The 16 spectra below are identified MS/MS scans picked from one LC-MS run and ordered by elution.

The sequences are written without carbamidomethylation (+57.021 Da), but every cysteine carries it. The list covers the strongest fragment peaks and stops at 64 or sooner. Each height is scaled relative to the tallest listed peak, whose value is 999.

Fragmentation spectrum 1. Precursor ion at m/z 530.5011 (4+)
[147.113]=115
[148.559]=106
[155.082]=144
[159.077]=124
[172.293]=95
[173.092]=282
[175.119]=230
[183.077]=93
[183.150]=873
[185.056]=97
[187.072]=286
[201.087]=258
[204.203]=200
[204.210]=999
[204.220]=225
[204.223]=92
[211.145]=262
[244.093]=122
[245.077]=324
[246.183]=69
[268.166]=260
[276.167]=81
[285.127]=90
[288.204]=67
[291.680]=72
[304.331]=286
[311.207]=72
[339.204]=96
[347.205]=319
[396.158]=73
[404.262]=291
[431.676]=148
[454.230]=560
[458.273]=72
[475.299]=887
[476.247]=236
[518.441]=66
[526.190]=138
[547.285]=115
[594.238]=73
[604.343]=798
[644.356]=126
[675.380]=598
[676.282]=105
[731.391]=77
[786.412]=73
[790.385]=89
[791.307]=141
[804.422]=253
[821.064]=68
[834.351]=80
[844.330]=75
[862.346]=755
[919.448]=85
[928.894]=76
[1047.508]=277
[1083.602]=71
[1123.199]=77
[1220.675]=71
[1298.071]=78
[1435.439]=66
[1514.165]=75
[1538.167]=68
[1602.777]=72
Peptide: ADSHDAHGAPLGADEAEATRK (prob. 99%)
Peak labels:
y1 147.11
a2 159.08
b2 187.07
internal-GAD 244.09
internal-PLG 268.17
internal-GAPL 339.20
b8++ 396.16
y3 404.26
b9++ 431.68
internal-PLGAD 454.23
y4-NH3 458.27
y4 475.30
b5 526.19
y5 604.34
y6 675.38
y7-H2O 786.41
b8 791.31
y7 804.42
a9 834.35
b9-H2O 844.33
b9 862.35
y8 919.45
y10 1047.51

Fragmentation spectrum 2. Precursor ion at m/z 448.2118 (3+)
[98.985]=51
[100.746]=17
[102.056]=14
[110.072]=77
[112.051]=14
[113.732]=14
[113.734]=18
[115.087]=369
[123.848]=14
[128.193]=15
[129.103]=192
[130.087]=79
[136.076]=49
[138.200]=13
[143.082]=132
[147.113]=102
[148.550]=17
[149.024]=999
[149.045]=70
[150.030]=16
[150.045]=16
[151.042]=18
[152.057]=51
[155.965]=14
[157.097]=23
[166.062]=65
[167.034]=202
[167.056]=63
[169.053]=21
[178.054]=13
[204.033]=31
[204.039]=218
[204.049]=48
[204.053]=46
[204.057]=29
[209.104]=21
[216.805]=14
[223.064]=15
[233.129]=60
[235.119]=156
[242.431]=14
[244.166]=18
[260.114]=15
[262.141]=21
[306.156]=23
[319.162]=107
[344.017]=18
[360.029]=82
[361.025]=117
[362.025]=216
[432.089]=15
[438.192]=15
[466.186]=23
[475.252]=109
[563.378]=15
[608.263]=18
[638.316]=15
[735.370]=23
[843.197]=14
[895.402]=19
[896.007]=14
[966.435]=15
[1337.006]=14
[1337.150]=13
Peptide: AAPHACPYGVGDK (prob. 99%)
Peak labels:
imm(H) 110.07
a2 115.09
y1-H2O 129.10
y1-NH3 130.09
imm(Y) 136.08
b2 143.08
y1 147.11
y2 262.14
internal-APH 306.16
y3 319.16
internal-PHAC 466.19
y5 475.25
b6 608.26
y6 638.32
y7 735.37
y8 895.40
y9 966.44

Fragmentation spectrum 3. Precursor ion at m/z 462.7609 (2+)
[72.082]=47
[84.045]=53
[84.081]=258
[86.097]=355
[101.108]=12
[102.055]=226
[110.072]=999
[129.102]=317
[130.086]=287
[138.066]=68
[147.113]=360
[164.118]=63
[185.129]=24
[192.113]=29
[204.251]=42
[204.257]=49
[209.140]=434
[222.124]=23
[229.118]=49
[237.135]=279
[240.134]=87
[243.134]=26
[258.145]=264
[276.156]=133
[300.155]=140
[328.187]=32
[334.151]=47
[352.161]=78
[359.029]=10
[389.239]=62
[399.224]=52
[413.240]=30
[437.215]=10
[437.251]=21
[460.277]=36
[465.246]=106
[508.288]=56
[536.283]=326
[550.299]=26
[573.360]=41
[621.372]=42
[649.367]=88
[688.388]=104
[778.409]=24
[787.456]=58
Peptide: HVDLAIEK (prob. 99%)
Peak labels:
imm(V) 72.08
imm(E-H2O) 84.05
imm(K-NH3) 84.08
imm(L/I) 86.10
imm(K) 101.11
imm(E) 102.06
imm(H) 110.07
y1-H2O 129.10
y1-NH3 130.09
y1 147.11
internal-LA 185.13
a2 209.14
internal-DL 229.12
b2 237.14
internal-IE 243.13
y2-H2O 258.15
y2 276.16
internal-DLA 300.16
internal-VDL 328.19
b3-H2O 334.15
b3 352.16
y3 389.24
internal-VDLA 399.22
internal-DLAI 413.24
a4 437.25
y4 460.28
b4 465.25
a5 508.29
b5 536.28
y5 573.36
a6 621.37
b6 649.37
y6 688.39
b7 778.41
y7 787.46

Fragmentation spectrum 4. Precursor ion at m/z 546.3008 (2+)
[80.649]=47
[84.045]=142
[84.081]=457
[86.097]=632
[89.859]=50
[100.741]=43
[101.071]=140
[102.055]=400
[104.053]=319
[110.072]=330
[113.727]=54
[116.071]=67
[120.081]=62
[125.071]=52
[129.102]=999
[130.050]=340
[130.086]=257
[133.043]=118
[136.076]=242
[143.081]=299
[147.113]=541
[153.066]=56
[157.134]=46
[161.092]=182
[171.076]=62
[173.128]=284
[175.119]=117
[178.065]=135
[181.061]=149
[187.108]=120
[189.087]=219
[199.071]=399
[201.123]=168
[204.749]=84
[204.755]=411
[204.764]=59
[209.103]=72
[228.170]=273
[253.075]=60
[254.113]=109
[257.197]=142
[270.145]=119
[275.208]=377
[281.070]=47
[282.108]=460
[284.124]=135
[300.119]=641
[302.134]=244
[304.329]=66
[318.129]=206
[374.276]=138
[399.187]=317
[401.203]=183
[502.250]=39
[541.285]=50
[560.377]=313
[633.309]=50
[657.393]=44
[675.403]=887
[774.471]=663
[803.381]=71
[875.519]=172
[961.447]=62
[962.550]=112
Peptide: (ac)-SSTVDSVVKK (prob. 99%)
Peak labels:
imm(K-NH3) 84.08
a1 102.06
y1-H2O 129.10
b1 130.05
y1-NH3 130.09
y1 147.11
internal-TV-CO 173.13
internal-SV 187.11
a2 189.09
b2-H2O 199.07
internal-TV 201.12
internal-VK 228.17
y2-H2O 257.20
y2 275.21
internal-VDS-H2O 284.12
b3-H2O 300.12
internal-VDS 302.13
b3 318.13
y3 374.28
b4-H2O 399.19
internal-VDSV 401.20
y5 560.38
y6-H2O 657.39
y6 675.40
y7 774.47
y8 875.52
y9 962.55

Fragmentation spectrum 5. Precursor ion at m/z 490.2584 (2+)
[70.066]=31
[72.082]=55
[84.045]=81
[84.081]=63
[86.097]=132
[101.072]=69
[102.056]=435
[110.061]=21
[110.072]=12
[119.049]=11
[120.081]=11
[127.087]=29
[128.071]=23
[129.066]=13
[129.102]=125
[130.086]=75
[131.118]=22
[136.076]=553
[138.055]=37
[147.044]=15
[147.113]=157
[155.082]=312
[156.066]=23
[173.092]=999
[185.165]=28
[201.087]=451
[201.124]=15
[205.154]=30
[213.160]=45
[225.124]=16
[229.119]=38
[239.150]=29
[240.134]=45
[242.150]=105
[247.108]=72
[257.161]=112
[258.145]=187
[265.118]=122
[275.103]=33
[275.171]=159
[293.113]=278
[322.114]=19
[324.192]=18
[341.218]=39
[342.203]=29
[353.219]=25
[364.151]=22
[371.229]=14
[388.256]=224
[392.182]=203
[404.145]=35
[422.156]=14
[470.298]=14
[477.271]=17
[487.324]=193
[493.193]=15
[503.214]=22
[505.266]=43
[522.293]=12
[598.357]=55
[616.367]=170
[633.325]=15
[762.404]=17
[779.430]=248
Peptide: AEYEVLQK (prob. 99%)
Peak labels:
imm(V) 72.08
imm(E-H2O) 84.05
imm(K-NH3) 84.08
imm(L/I) 86.10
imm(Q) 101.07
imm(E) 102.06
y1-H2O 129.10
y1-NH3 130.09
imm(Y) 136.08
y1 147.11
a2 173.09
internal-VL-CO 185.17
b2 201.09
internal-EV-CO 201.12
internal-VL 213.16
internal-EV 229.12
internal-LQ 242.15
y2-H2O 257.16
y2-NH3 258.15
internal-EY-CO 265.12
internal-EY-H2O 275.10
y2 275.17
internal-EY 293.11
internal-EVL-H2O 324.19
internal-VLQ 341.22
internal-EVL 342.20
b3 364.15
y3-NH3 371.23
y3 388.26
internal-YEV 392.18
internal-EYE-H2O 404.15
internal-EYE 422.16
y4-NH3 470.30
y4 487.32
b4 493.19
internal-YEVL 505.27
y5-H2O 598.36
y5 616.37
y6-NH3 762.40
y6 779.43

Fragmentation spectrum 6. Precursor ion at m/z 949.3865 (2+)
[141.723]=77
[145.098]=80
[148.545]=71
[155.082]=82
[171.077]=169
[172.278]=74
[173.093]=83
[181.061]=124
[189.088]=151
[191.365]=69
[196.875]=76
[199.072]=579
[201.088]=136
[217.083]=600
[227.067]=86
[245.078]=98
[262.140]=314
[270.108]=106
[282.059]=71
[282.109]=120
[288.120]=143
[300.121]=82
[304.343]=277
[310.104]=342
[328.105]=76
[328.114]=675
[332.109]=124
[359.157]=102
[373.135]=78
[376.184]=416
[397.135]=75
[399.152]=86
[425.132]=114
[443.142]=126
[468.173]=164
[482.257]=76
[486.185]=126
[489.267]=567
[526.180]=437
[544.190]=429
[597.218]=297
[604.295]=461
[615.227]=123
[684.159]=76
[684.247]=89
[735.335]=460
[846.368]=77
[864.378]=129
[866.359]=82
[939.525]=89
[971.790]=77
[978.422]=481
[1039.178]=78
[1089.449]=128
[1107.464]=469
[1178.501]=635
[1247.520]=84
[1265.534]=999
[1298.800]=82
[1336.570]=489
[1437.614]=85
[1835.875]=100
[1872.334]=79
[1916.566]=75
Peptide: ESEDTASAENEMDLNDK (prob. 99%)
Peak labels:
internal-TA-CO 145.10
internal-TA-H2O 155.08
internal-TA 173.09
a2 189.09
b2-H2O 199.07
internal-AE 201.09
b2 217.08
internal-ED-H2O 227.07
internal-ED 245.08
y2 262.14
internal-DTA-H2O 270.11
internal-DTA 288.12
b3-H2O 328.11
internal-SED 332.11
y3-NH3 359.16
internal-ENE 373.14
y3 376.18
b4-H2O 443.14
y4 489.27
b5-H2O 544.19
y5 604.30
b6-H2O 615.23
y6 735.34
y7-H2O 846.37
y7 864.38
y8 978.42
y9-H2O 1089.45
y9 1107.46
y10 1178.50
y11-H2O 1247.52
y11 1265.53
y12 1336.57
y13 1437.61

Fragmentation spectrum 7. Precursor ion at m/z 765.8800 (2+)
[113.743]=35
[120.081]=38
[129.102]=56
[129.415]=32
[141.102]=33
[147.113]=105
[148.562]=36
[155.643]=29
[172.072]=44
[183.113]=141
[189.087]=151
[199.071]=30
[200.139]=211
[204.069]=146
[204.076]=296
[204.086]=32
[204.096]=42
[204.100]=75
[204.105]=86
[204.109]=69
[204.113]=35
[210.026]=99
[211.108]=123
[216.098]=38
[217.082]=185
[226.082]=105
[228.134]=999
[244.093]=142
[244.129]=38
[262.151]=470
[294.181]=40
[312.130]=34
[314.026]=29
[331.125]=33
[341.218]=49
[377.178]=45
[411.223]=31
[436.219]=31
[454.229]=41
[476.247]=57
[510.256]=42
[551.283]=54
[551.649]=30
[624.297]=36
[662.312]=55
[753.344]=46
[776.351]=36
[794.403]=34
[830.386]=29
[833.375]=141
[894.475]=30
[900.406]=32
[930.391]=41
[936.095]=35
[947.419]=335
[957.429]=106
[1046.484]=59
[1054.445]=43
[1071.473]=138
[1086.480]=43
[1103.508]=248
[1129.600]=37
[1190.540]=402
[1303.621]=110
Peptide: INISGVNGNGEVDSR (prob. 99%)
Peak labels:
internal-NG 172.07
a2 200.14
b2-NH3 211.11
b2 228.13
internal-SGV 244.13
y2 262.15
b3 341.22
y3 377.18
b4-NH3 411.22
y4 476.25
y6 662.31
y7 776.35
y8 833.38
y9-NH3 930.39
y9 947.42
y10 1046.48
y11-NH3 1086.48
y11 1103.51
y12 1190.54
y13 1303.62

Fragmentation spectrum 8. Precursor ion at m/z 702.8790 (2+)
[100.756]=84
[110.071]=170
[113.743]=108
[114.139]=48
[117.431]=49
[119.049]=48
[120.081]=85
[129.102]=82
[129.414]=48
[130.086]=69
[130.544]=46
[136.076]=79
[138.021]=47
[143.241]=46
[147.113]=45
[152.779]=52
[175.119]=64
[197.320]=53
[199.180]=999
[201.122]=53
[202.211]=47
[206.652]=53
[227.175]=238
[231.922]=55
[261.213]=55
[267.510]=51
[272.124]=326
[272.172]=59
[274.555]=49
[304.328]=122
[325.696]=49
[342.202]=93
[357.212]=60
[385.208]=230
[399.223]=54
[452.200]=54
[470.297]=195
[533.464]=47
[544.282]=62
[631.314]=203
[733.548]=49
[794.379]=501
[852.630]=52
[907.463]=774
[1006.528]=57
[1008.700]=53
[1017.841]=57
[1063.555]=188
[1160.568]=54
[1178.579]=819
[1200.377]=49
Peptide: LIDGVIYSNGPTR (prob. 99%)
Peak labels:
imm(Y) 136.08
y1 175.12
a2 199.18
b2 227.18
internal-DGV 272.12
b3 342.20
internal-IDGV 385.21
b4 399.22
y5 544.28
y6 631.31
y7 794.38
y8 907.46
y9 1006.53
y10 1063.56
y11-H2O 1160.57
y11 1178.58

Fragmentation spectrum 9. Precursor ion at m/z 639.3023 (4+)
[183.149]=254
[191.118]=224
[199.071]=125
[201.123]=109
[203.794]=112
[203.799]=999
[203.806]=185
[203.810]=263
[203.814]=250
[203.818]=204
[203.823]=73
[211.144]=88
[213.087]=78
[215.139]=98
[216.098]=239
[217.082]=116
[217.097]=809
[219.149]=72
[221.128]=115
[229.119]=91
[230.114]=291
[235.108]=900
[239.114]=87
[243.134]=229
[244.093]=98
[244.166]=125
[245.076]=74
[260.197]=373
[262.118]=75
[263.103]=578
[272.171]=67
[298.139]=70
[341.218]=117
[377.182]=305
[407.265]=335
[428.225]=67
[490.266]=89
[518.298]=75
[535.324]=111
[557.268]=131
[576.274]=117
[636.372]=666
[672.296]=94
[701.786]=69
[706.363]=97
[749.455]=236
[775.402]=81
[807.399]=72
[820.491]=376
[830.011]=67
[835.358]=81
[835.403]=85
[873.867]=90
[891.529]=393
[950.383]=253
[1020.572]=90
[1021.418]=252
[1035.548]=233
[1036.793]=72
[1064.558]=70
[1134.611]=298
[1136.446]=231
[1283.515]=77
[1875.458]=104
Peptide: FDEGRVDYDGEHNEAAITQFIK (prob. 99%)
Peak labels:
a2 235.11
y2 260.20
b2 263.10
internal-TQF 377.18
y3 407.27
internal-GRVD 428.23
internal-ITQF 490.27
y4-NH3 518.30
y4 535.32
y5 636.37
b12-H2O++ 701.79
y6 749.46
y7 820.49
y8 891.53
y9 1020.57
y10 1134.61
b11 1283.52

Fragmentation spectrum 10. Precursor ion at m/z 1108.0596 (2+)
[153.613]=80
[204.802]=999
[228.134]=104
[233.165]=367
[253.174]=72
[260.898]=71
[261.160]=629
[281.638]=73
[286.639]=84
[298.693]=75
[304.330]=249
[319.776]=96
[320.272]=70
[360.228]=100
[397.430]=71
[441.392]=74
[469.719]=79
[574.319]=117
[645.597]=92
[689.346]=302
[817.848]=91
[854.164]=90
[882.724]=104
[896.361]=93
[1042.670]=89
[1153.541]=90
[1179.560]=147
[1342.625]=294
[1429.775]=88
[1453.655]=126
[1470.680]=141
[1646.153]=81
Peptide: LFVQGSIQYNNYVDQEGIK (prob. 90%)
Peak labels:
internal-VQ 228.13
a2 233.17
b2 261.16
b3 360.23
y5 574.32
y6 689.35
y10 1179.56
y11 1342.63
y12-NH3 1453.66
y12 1470.68

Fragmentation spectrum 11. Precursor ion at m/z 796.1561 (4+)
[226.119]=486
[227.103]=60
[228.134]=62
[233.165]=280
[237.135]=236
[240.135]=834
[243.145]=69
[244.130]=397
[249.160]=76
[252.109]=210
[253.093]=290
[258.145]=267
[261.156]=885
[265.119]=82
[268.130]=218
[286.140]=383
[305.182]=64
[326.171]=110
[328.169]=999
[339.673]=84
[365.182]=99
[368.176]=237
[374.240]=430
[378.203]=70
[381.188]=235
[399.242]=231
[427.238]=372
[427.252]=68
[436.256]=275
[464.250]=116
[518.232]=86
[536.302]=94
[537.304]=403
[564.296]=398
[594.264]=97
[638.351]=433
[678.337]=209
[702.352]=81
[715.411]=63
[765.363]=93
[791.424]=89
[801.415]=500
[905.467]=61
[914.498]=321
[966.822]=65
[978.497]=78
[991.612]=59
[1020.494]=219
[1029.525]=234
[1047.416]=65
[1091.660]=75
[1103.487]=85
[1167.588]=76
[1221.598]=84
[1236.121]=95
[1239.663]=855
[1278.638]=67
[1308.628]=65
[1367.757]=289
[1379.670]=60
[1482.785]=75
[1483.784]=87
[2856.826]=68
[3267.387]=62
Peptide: EGVPVMVHNLNDGTVHDKPLDIYTYLNK (prob. 90%)
Peak labels:
internal-NL 228.13
internal-VH 237.14
y2-H2O 243.15
y2-NH3 244.13
internal-HN 252.11
internal-HD 253.09
a3 258.15
y2 261.16
internal-YT 265.12
b3-H2O 268.13
b3 286.14
internal-PLD 326.17
internal-PVM 328.17
b4-H2O 365.18
internal-MVH 368.18
y3 374.24
internal-IYT 378.20
internal-HDK 381.19
internal-VPVM 427.24
b5-H2O 464.25
y4 537.30
internal-PVMVH 564.30
y5 638.35
internal-PVMVHN 678.34
y6 801.42
y7 914.50
b19++ 1020.49
y8 1029.53
y10 1239.66
y11 1367.76
y12 1482.79
y12 isotope 1483.78

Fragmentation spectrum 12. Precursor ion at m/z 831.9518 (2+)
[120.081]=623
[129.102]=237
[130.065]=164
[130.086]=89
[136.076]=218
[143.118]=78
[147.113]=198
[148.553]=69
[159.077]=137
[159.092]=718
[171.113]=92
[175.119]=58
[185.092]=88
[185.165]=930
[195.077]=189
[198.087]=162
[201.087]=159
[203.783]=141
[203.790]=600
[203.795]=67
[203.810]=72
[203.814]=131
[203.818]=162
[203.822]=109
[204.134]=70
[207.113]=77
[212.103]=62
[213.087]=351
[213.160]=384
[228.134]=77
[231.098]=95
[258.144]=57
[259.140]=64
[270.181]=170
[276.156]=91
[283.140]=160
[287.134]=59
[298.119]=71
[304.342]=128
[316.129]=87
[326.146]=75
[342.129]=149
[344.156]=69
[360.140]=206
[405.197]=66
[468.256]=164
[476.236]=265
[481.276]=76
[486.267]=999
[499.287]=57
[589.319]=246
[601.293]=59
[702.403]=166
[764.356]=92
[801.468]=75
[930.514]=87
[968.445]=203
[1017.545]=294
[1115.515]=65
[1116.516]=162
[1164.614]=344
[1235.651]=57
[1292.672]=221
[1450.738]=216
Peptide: VLGTGAFSEVILAEEK (prob. 99%)
Peak labels:
imm(F) 120.08
y1-H2O 129.10
y1-NH3 130.09
y1 147.11
a2 185.17
b2 213.16
y2-H2O 258.14
b3 270.18
y2 276.16
internal-GTGA 287.13
y3 405.20
y4 476.24
b6-H2O 481.28
b6 499.29
y5 589.32
y6 702.40
y7 801.47
y8 930.51
y9 1017.55
y10 1164.61
y11 1235.65
y12 1292.67
y14 1450.74

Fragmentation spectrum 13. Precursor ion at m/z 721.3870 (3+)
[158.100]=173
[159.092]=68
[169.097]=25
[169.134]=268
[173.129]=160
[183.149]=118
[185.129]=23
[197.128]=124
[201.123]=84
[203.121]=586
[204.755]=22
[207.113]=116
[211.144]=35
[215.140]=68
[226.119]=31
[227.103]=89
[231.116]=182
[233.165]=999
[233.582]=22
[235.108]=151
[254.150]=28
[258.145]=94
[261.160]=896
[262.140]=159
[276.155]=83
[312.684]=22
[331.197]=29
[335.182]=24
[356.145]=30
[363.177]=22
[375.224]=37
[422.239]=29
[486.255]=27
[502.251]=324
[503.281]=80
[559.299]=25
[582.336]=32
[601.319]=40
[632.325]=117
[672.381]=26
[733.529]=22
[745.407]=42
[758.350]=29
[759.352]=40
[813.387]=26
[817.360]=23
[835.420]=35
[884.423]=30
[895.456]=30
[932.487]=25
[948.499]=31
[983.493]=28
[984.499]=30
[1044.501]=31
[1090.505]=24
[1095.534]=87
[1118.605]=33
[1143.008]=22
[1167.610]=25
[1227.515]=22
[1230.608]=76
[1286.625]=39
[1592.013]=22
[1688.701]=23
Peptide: LFIPVGPAHGNQWLEQIDK (prob. 90%)
Peak labels:
imm(W) 159.09
internal-GPA 226.12
a2 233.17
internal-PVG 254.15
b2 261.16
y2 262.14
internal-GPAH 363.18
y3 375.22
internal-PVGPA 422.24
y4-NH3 486.26
y4 503.28
internal-PVGPAH 559.30
y5 632.33
y6 745.41
y10 1230.61

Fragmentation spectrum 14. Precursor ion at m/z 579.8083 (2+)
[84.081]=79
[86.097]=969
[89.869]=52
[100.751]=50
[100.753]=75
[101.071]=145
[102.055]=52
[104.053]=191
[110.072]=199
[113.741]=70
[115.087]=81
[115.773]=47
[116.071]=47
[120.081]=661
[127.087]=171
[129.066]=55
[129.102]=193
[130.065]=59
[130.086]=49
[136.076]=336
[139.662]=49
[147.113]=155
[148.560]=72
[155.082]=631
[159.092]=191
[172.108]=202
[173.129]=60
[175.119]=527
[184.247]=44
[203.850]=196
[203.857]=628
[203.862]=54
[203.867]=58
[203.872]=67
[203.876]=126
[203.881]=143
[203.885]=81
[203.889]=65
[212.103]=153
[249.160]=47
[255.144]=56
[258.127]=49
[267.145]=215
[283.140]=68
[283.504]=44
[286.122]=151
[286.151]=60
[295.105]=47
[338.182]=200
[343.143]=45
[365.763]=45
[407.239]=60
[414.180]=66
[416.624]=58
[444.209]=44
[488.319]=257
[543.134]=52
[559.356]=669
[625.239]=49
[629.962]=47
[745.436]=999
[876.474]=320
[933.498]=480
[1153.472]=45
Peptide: AGPGMWASLLR (prob. 99%)
Peak labels:
imm(L/I) 86.10
a2 101.07
imm(M) 104.05
internal-GP-CO 127.09
b2 129.07
internal-GP 155.08
imm(W) 159.09
y1 175.12
internal-GPG 212.10
a4 255.14
b4 283.14
internal-PGM 286.12
internal-GPGM 343.14
b5 414.18
y4 488.32
y5 559.36
y6 745.44
y7 876.47
y8 933.50

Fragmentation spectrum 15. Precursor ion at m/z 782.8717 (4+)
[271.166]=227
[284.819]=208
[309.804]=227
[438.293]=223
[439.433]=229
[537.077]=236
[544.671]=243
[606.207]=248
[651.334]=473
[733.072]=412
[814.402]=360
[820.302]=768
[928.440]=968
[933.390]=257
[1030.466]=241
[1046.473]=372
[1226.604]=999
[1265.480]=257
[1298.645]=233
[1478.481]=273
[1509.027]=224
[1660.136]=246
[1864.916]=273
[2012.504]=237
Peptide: MTDEEVDLLVSGLEDQQGQINYEEFVK (prob. 90%)
Peak labels:
b5 606.21
y5 651.33
y6 814.40
b7 820.30
y7 928.44
b8 933.39
b9 1046.47
y10 1226.60

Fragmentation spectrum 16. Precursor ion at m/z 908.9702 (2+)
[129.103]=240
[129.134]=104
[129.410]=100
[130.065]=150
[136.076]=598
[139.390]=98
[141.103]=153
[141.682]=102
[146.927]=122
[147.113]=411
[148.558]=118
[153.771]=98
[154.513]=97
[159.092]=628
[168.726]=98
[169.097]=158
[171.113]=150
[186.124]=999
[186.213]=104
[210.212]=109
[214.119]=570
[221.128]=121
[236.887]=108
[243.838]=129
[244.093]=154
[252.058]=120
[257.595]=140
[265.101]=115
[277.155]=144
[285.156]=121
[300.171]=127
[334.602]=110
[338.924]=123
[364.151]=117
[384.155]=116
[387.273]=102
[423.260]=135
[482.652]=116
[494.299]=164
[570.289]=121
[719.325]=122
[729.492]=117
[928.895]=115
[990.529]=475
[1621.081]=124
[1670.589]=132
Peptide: NVADGLAWGYYLAYLK (prob. 90%)
Peak labels:
y1-H2O 129.10
imm(Y) 136.08
y1 147.11
imm(W) 159.09
internal-VA 171.11
a2 186.12
b2 214.12
internal-ADG 244.09
internal-YL 277.16
b3 285.16
internal-GYY 384.16
y3 423.26
y4 494.30
b6 570.29
y8 990.53

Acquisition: Enzymatic digestion was performed using trypsin. MS instrument: Q Exactive.